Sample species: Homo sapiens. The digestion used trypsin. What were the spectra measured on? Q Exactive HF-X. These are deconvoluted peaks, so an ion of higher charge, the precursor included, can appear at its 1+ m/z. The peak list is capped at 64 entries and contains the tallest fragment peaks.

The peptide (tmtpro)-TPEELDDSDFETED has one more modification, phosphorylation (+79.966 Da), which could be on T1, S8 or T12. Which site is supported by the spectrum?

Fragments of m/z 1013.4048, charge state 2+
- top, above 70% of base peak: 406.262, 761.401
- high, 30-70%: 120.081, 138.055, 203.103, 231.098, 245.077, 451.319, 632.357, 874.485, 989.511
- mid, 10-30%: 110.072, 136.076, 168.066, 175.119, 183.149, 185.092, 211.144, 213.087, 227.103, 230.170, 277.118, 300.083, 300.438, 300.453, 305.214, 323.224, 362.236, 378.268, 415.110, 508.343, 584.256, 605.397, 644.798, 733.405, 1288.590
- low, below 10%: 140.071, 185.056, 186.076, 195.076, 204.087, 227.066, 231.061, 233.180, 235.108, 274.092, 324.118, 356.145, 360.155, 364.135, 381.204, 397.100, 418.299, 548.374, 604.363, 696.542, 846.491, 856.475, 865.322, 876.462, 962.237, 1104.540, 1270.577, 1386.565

y3 at 364.135 and b9 at 1386.565 will fit S8 but will not fit T12. Modification at S8 explains b1 at 406.262, b4 at 761.401 and b6 at 989.511; modification at T1 does not. The modification lies on S8, hence (tmtpro)-TPEELDDS(ph)DFETED.

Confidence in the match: almost certain, 99%
Labelled peaks: 120.081: F immonium; 245.077: y2-H2O; 305.214: cleaved tag; 356.145: internal PEE; 364.135: y3; 378.268: a1; 406.262: b1; 584.256: internal PEELD; 604.363: a3; 632.357: b3; 733.405: a4; 761.401: b4; 846.491: a5; 856.475: b5-H2O; 874.485: b5; 989.511: b6; 1104.540: b7; 1288.590: b9-H3PO4; 1386.565: b9